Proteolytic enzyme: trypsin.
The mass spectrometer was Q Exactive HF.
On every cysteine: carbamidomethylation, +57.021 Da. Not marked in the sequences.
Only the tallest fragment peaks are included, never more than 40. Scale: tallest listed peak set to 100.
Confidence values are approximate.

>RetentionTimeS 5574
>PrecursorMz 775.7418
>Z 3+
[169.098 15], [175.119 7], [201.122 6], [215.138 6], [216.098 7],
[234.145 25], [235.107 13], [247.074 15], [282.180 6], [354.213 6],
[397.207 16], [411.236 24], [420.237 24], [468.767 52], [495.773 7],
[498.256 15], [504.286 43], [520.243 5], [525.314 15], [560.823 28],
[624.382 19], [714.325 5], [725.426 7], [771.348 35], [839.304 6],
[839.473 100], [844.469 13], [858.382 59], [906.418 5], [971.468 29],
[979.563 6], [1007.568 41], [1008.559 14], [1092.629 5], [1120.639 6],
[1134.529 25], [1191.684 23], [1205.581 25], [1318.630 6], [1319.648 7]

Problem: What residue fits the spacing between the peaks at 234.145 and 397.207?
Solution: The step is 163.062; tyrosine (Y) has residue mass 163.063 and matches it.

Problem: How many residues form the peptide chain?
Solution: Residue count: 22.

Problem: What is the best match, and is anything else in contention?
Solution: TRPVAVTNPALAYLSGSETYSK
Probability correct: 0.99

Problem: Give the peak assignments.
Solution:
- b_8, 839.473
- y_8, 858.382
- b_9++, 468.767
- b_10++, 504.286
- b_10, 1007.568
- y_7, 771.348
- y_9, 971.468
- b_11++, 560.823
- y_10, 1134.529
- y_2, 234.145
- b_8++, 420.237
- b_8-H2O++, 411.236
- b_12, 1191.684
- b_6, 624.382
- y_3, 397.207
- int. PA, 169.098
- y_4, 498.256
- b_5, 525.314
- int. AY, 235.107
- int. TN, 216.098
- b_7, 725.426
- b_10-NH3++, 495.773
- b_7-H2O++, 354.213
- a_10, 979.563
- int. PAL, 282.180
- int. VT, 201.122
- b_11, 1120.639
- y_6, 714.325

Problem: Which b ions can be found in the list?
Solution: b5, b6, b7, b8, b9, b10, b11 and b12.

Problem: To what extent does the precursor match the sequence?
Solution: The m/z calculates to 775.7410, so the error is +1.0 ppm.